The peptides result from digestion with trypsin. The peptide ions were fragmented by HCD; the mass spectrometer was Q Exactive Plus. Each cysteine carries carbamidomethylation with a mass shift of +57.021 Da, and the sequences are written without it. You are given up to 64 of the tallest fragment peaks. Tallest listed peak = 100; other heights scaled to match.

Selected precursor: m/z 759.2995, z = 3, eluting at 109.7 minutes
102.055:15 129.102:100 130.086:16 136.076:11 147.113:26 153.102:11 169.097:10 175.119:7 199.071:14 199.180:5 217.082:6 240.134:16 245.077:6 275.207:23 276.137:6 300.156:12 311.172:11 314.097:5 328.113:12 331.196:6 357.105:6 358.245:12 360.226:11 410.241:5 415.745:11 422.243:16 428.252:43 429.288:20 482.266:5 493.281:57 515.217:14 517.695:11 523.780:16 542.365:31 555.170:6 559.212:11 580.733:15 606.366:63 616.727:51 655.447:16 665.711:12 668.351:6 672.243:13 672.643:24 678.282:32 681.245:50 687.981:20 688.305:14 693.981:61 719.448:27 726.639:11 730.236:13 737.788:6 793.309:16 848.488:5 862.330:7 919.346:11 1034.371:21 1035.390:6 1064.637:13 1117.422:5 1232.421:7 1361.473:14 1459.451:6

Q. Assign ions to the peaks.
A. 102.055 [imm. E]; 129.102 [y1-H2O]; 130.086 [y1-NH3]; 136.076 [imm. Y]; 147.113 [y1]; 275.207 [y2]; 358.245 [y3-CH4SO]; 360.226 [y6 2+]; 415.745 [y7-H2O 2+]; 422.243 [y3]; 482.266 [y8 2+]; 493.281 [y4]; 515.217 [b4]; 517.695 [b9-H3PO4 2+]; 523.780 [y9-H3PO4 2+]; 542.365 [y5-CH4SO]; 606.366 [y5]; 655.447 [y6-CH4SO]; 665.711 [b11-H3PO4 2+]; 678.282 [b5]; 719.448 [y6]; 726.639 [p-H3PO4 3+]; 730.236 [b12-H3PO4 2+]; 793.309 [b6]; 848.488 [y7]; 862.330 [b7-H3PO4]; 919.346 [b8-H3PO4]; 1034.371 [b9-H3PO4]; 1459.451 [b12-H3PO4]

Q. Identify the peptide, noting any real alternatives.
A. NDREYDS[Phospho]GDT[Phospho]DEIIAM[Oxidation]KK (prob. 0.99)

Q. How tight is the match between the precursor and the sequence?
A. The expected m/z is 759.2990, making the error +0.6 ppm.

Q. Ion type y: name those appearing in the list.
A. y1, y2, y3, y4, y5, y6, y7 and y8.